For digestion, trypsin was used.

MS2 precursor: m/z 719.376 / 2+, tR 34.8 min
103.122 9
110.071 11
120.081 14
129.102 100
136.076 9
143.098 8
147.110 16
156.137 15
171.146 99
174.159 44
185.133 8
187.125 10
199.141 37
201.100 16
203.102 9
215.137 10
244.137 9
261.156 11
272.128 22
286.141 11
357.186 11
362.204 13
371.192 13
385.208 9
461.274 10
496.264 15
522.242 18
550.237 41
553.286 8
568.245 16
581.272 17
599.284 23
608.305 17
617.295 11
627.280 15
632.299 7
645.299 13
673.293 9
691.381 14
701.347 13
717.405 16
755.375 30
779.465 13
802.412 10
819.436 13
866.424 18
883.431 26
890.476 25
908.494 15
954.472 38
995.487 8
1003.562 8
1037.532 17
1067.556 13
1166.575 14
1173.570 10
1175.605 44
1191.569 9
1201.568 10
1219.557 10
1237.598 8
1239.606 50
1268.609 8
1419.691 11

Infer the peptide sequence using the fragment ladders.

Precursor m/z 719.376 at 2+ works out to 1436.737 Da neutral mass.

y ions, from the C-terminus, starting at water plus a proton (19.018):
y2 261.156: +242.138 = possibly E + L/I, or K + N (order not shown)
y3 362.204: +101.048 = T
y4 461.274: +99.070 = V
y5 608.305: +147.031 = M(+15.99)
y6 755.375: +147.070 = F
y7 883.431: +128.056 = Q
y8 954.472: +71.041 = A
y9 1067.556: +113.084 = L/I
y11 1239.606: +172.050 = possibly D + G (order not shown)
Subtracting the last y ion from MH+: 198.14 = perhaps V + V

Reading from the N-terminal end, the b series starts at a proton (1.007):
b2 199.141: +198.134 = perhaps V + V
b4 371.192: +172.051 = possibly D + G (order not shown)

The steps fix <198.134><172.051>LAQFM(ox)VT<242.138>, where a mass stands for residues that they leave open. Each L may be isoleucine.

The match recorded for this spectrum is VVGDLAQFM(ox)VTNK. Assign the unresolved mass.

VV accounts for the 198.134 gap (calc. 198.137).
GD accounts for the 172.051 gap (calc. 172.048).
NK accounts for the 242.138 gap (calc. 242.138).
Calculated mass 1436.733 Da; observed 1436.737 Da.

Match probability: 0.99
Peak identities:
261.156 → y2
362.204 → y3
461.274 → y4
608.305 → y5
755.375 → y6
883.431 → y7
954.472 → y8
1067.556 → y9
1239.606 → y11
199.141 → b2
371.192 → b4
129.102 → y1-H2O
691.381 → y6-CH4SO
819.436 → y7-CH4SO
890.476 → y8-CH4SO
1003.562 → y9-CH4SO
1175.605 → y11-CH4SO
286.141 → int(GDL)
385.208 → int(VGDL)
522.242 → int(QFM(ox)V)
120.081 → imm(F)